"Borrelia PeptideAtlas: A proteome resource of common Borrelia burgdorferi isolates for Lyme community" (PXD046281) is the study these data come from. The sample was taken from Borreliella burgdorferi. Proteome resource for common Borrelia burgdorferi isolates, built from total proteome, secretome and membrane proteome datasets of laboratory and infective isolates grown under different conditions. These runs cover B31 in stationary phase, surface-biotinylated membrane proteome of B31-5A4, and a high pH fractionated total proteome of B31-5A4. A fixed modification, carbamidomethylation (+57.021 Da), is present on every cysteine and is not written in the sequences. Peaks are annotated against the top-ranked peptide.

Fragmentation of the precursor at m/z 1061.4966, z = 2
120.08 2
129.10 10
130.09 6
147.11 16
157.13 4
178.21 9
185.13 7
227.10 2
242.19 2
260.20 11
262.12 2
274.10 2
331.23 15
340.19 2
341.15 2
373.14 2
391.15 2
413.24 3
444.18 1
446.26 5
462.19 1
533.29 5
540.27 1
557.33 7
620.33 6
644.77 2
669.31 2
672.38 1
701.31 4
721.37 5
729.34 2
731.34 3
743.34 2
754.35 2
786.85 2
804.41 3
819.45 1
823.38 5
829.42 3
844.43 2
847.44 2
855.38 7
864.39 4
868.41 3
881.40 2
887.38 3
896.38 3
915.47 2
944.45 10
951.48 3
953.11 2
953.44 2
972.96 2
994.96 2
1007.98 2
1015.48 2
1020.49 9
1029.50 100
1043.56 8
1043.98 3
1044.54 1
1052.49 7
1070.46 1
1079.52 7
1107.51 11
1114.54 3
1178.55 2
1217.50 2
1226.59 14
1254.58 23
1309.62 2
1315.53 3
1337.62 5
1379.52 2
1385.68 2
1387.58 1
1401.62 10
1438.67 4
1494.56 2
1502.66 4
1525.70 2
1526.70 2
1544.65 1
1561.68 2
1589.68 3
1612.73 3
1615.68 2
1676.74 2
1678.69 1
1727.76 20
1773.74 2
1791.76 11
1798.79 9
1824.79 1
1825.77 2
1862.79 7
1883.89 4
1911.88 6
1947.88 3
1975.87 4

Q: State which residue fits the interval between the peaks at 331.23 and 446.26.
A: Taking the difference yields 115.03, in agreement with aspartate (D), residue mass 115.03.

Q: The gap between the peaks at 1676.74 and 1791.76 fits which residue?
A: For a gap of 115.02, the match is aspartate (D), with residue mass 115.03.

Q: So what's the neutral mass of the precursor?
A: Computed: 2120.979 Da. Method: (m/z − 1.00728) × 2.

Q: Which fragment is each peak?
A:
- 147.11: y1 +K
- 260.20: y2 +L
- 331.23: y3 +A
- 446.26: y4 +D
- 533.29: y5 +S
- 620.33: y6 +S
- 721.37: y7 +T
- 868.41: y8 +M(+15.99)
- 1015.48: y9 +F
- 1178.55: y10 +Y
- 855.38: y14++
- 1824.79: y15 +D
- 185.13: b2 +LA
- 413.24: b4 +LD
- 829.42: b7 +MER
- 944.45: b8 +D
- 1107.51: b9 +Y
- 1254.58: b10 +F
- 1401.62: b11 +M(+15.99)
- 701.31: b11++
- 1502.66: b12 +T
- 1676.74: b14 +SS
- 1791.76: b15 +D
- 896.38: b15++
- 1862.79: b16 +A
- 1975.87: b17 +L
- 129.10: y1-H2O
- 130.09: y1-NH3
- 242.19: y2-H2O
- 804.41: y8-CH4SO
- 951.48: y9-CH4SO
- 1114.54: y10-CH4SO
- 1385.68: y12-CH4SO
- 1561.68: y13-NH3
- 823.38: y14-CH4SO++
- 1337.62: b11-CH4SO
- 1438.67: b12-CH4SO
- 1525.70: b13-CH4SO
- 786.85: b13-NH3++
- 1612.73: b14-CH4SO
- 1727.76: b15-CH4SO
- 1773.74: b15-H2O
- 887.38: b15-H2O++
- 1798.79: b16-CH4SO
- 1911.88: b17-CH4SO
- 157.13: a2
- 1079.52: a9
- 1226.59: a10
- 1947.88: a17
- 1029.50: parent-CH4SO++
- 1052.49: parent-H2O++
- 274.10: internal-SDA
- 391.15: internal-TSSD
- 120.08: imm. F
- 1526.70: b13-CH4SO 13C
- 1825.77: y15 13C

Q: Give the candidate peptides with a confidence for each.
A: LALDMERDYFM(+15.99)TSSDALK - 99%

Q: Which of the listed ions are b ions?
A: b2, b4, b7, b8, b9, b10, b11, b12, b14, b15, b16 and b17.

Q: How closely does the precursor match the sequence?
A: Calculated m/z 1061.4952 implies an error of +1.3 ppm.

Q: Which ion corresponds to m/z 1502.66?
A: The ion at m/z 1502.66 is b12, corresponding to the first 12 residues (LALDMERDYFMT), charge 1+.

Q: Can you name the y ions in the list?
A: y1, y2, y3, y4, y5, y6, y7, y8, y9, y10, y14 and y15.